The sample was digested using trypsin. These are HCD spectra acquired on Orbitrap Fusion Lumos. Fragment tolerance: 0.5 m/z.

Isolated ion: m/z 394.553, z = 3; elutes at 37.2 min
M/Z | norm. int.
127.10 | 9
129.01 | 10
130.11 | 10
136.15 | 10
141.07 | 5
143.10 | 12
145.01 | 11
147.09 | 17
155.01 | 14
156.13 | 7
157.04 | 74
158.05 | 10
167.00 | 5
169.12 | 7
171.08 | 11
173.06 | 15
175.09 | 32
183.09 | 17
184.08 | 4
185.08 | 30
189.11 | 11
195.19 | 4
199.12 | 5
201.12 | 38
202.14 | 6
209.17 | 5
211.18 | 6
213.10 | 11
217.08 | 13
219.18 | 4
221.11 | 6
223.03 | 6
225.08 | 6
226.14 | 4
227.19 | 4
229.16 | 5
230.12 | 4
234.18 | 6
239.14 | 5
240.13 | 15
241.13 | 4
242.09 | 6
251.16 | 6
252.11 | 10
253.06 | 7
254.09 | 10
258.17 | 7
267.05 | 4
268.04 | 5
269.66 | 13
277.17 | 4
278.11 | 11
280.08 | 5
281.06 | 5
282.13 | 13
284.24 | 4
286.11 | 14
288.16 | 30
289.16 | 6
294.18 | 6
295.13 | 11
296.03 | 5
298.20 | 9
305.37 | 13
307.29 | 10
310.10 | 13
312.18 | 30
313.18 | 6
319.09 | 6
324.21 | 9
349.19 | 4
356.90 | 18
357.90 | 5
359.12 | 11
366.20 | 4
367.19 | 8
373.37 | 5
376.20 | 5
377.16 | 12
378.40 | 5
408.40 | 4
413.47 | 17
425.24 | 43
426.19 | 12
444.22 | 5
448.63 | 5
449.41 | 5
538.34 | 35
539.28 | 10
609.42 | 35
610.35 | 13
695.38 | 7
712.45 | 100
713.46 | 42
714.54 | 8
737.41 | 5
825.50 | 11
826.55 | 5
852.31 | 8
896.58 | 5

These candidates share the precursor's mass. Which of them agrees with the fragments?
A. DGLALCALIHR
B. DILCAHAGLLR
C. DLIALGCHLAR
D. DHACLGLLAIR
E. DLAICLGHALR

DGLALCALIHR, labeled A.

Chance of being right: 0.99
Ions assigned: 175.09 (y(1)), 312.18 (y(2)), 425.24 (y(3)), 213.10 (y(3)^2), 538.34 (y(4)), 269.66 (y(4)^2), 609.42 (y(5)), 305.37 (y(5)^2), 712.45 (y(6)), 356.90 (y(6)^2), 825.50 (y(7)), 413.47 (y(7)^2), 896.58 (y(8)), 173.06 (b(2)), 286.11 (b(3)), 294.18 (y(2)-H2O), 295.13 (y(2)-NH3), 155.01 (b(2)-H2O), 278.11 (b(6)-H2O^2), 145.01 (a(2)), 258.17 (a(3)), 157.04 (y(1)-H2O or y(2)^2), 426.19 (y(3)+i), 539.28 (y(4)+i), 610.35 (y(5)+i), 713.46 (y(6)+i), 826.55 (y(7)+i)